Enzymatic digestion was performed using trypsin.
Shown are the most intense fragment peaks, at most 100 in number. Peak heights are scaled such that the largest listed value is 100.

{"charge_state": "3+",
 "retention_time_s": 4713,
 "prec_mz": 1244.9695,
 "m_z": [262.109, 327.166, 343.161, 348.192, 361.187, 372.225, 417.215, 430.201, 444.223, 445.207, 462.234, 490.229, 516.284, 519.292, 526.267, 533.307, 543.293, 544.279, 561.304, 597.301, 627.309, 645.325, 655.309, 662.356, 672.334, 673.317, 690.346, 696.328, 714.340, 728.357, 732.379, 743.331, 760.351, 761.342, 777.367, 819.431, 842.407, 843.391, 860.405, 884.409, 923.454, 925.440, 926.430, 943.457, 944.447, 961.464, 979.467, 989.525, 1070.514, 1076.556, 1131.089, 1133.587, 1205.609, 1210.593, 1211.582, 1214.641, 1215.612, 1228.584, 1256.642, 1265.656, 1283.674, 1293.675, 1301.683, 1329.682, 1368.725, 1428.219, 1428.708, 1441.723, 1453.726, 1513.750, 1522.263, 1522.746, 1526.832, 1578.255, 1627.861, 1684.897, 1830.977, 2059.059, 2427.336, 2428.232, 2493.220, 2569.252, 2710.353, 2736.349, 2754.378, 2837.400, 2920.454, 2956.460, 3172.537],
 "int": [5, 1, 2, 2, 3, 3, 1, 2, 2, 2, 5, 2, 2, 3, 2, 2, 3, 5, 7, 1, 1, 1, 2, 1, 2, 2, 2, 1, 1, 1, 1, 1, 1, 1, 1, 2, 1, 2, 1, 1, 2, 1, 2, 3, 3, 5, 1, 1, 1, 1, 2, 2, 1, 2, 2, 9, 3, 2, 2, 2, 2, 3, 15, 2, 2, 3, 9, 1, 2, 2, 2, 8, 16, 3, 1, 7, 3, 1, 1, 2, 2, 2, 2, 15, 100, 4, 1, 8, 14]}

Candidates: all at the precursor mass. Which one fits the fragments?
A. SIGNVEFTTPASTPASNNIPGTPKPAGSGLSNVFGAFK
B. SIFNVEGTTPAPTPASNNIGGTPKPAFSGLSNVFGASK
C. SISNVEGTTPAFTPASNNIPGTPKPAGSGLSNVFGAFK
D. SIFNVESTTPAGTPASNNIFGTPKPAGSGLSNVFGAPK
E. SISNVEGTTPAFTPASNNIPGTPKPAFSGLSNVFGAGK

Best fit: D
Matches among the b and y ions: 3 for A, 7 for B, 3 for C, 25 for D and 4 for E.

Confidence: secure
Matched peaks:
327.166  internal TPAG
343.161  internal NVE
348.192  b3
361.187  internal FNV
372.225  y4
444.223  b4-H2O
445.207  b4-NH3
462.234  b4
490.229  internal FNVE
519.292  y5
533.307  a5
543.293  b5-H2O
544.279  b5-NH3
561.304  b5
672.334  b6-H2O
673.317  b6-NH3
690.346  b6
760.351  b7-NH3
777.367  b7
819.431  y8
860.405  b8-H2O
961.464  b9-H2O
979.467  b9
989.525  y10
1076.556  y11
1133.587  y12
1205.609  y25-H2O++
1214.641  y25++
1256.642  b25-NH3++
1283.674  y14-H2O
1293.675  y27++
1301.683  y14
1368.725  y29-H2O++
1428.219  y30++
1513.750  y32-NH3++
1522.263  y32++
1526.832  y16
1578.255  y33-NH3++
1627.861  y17
1684.897  y18
2059.059  y21
2428.232  y25
2569.252  y27-NH3
2736.349  y29-H2O
2754.378  y29
2837.400  y30-H2O
2956.460  y31
3172.537  y33